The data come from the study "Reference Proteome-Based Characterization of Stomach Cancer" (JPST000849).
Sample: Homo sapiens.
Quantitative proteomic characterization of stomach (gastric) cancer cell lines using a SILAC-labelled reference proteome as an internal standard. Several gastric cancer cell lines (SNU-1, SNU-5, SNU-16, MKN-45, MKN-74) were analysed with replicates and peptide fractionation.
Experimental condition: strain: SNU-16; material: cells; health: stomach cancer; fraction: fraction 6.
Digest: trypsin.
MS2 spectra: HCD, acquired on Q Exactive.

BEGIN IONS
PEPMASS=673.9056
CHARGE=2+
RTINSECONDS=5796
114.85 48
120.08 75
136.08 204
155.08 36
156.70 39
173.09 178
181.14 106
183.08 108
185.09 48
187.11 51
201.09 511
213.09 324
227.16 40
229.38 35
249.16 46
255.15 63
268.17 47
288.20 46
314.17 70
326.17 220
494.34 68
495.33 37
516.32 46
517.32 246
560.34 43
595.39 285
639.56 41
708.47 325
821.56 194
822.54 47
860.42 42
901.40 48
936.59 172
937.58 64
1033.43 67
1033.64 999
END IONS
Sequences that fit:
#1 EALPDILTSIIR(+6) (99%)
Modified residues: a heavy SILAC label on R12
Formula: C54[13C]6H105N15O19
Precursor error: +4.0 ppm
Neutral mass: 1345.797 Da
Order not fixed by the main ion series: E1-A2, S9-I11
Annotation:
181.14: y1 +R(+6)
494.34: y4 +SII
595.39: y5 +T
708.47: y6 +L
821.56: y7 +I
936.59: y8 +D
1033.64: y9 +P
517.32: y9 2+
201.09: b2 +EA
314.17: b3 +L
183.08: b2-H2O
173.09: a2
185.09: PD-CO internal
213.09: PD internal
326.17: LPD internal